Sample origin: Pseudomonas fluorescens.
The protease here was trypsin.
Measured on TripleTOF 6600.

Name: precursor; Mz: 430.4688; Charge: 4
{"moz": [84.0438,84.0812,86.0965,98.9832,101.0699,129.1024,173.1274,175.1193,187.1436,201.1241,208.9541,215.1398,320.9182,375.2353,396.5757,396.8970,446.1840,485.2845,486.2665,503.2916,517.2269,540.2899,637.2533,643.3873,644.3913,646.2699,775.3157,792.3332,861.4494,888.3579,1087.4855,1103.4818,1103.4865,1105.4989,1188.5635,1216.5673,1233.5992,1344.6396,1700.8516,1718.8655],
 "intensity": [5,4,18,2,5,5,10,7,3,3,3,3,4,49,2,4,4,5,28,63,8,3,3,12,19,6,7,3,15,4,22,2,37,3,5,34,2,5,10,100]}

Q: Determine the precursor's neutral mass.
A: Taking the proton mass 1.00728 off the m/z and then multiplying by 4 gives 1717.846 Da.

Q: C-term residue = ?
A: Arginine [R].

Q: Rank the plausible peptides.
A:
  SKDDAEEKEAIQSLR - confident, 99%

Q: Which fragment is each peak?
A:
- 84.04: immonium E-H2O
- 84.08: immonium K-NH3
- 86.10: immonium L/I
- 101.07: immonium Q
- 173.13: internal SL-CO
- 175.12: y1
- 201.12: internal SL
- 375.24: y3
- 446.18: b4
- 485.28: y4-H2O
- 486.27: y4-NH3
- 503.29: y4
- 517.23: b5
- 646.27: b6
- 775.32: b7
- 1103.49: b10
- 1216.57: b11
- 1344.64: b12
- 1718.87: precursor

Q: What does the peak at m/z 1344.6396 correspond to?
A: The ion observed at m/z 1344.6396 is b12. It represents the first 12 residues (SKDDAEEKEAIQ), charge 1+.

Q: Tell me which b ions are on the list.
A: b4, b5, b6, b7, b10, b11 and b12.

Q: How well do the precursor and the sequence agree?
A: Against the calculated m/z of 430.4693, the error is -1.3 ppm.